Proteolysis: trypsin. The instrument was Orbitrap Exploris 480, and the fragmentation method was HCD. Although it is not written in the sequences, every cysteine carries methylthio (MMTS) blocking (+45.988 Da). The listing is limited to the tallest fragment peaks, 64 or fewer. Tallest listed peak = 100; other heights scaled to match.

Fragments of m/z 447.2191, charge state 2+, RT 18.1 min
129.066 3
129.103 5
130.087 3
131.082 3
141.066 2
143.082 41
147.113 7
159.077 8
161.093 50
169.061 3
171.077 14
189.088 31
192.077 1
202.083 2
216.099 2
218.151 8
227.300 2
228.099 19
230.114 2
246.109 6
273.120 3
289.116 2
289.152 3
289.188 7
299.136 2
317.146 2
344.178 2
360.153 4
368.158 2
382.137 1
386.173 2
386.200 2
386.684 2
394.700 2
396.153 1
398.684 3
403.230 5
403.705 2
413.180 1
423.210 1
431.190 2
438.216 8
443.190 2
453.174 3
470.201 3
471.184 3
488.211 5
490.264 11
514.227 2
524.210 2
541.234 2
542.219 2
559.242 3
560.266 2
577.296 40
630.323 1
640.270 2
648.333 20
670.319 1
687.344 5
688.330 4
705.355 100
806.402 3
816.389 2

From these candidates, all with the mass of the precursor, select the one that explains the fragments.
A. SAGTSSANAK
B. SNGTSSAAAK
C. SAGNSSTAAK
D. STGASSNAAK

Choice D, STGASSNAAK. Matched b and y fragment ions: 11 for A, 7 for B, 7 for C and 14 for D.

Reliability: confident, 99%
Peak identities: 705.36 = y_8, 161.09 = a_2, 143.08 = internal AA, 577.30 = y_6, 189.09 = b_2, 648.33 = y_7, 228.10 = b_3-H2O, 171.08 = b_2-H2O, 490.26 = y_5, 159.08 = internal TG, 438.22 = parent-H2O++, 218.15 = y_2, 147.11 = y_1, 289.19 = y_3, 246.11 = b_3, 403.23 = y_4, 129.10 = y_1-H2O, 687.34 = y_8-H2O, 360.15 = internal ASSN, 688.33 = y_8-NH3, 130.09 = y_1-NH3, 129.07 = internal GA, 131.08 = internal TG-CO, 806.40 = y_9, 289.15 = y_6++, 273.12 = internal SNA, 403.71 = y_9++, 344.18 = y_8-H2O++, 141.07 = internal TG-H2O, 289.12 = internal SSN, 230.11 = internal TGA, 299.14 = b_4-H2O, 386.17 = b_5-H2O, 317.15 = b_4, 202.08 = internal SN, 394.70 = y_9-H2O++, 560.27 = y_6-NH3, 216.10 = internal GAS, 630.32 = y_7-H2O